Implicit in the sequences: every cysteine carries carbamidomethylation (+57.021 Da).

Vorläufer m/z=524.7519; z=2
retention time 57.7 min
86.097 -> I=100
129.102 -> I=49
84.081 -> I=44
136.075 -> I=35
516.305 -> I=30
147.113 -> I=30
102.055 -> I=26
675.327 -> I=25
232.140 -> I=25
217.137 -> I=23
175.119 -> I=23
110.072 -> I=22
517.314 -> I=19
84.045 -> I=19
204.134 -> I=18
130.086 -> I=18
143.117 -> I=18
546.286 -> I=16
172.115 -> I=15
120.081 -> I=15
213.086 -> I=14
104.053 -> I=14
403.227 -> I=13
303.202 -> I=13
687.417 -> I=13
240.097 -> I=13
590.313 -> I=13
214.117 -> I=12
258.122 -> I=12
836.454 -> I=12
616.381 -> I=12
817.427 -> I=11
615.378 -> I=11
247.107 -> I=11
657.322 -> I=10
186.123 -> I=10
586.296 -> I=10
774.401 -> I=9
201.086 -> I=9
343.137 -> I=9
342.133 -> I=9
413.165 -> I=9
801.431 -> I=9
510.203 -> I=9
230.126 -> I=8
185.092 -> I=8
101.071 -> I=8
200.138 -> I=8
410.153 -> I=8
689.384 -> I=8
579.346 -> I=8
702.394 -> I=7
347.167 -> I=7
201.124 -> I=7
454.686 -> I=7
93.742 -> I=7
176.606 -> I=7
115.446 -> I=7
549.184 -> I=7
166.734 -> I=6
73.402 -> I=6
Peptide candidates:
1. (-17.03)-QYVENEGVK (prob. 98%)
Modified residues: cyclisation to pyroglutamate on the N-terminus | Formula: C46H69N11O17 | Backbone bonds with an ion: 5 of 8 | Source protein: Oxidoreductase (BATR1942_02850, A0ABM5LUI0) | Position in protein: 84-92 | Residues the ladder does not order: Q1-Y2, N5-E6, G7-V8
What each peak is:
129.102: y1-18
84.081: imm(K-17)
136.075: imm(Y)
147.113: y1
102.055: imm(E)
675.327: y6
84.045: a1
130.086: y1-17
546.286: y5
303.202: y3
247.107: a2
657.322: y6-18
774.401: y7
101.071: imm(Q)

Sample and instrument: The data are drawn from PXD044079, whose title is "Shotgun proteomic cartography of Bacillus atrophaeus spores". The biological material was derived from Bacillus atrophaeus ATCC 9372. Recorded for this sample: strain: ATCC 9372; material: spores; extract: SDS-PAGE single band, trypsin digest. Digested with trypsin. The spectra were recorded on Q Exactive HF.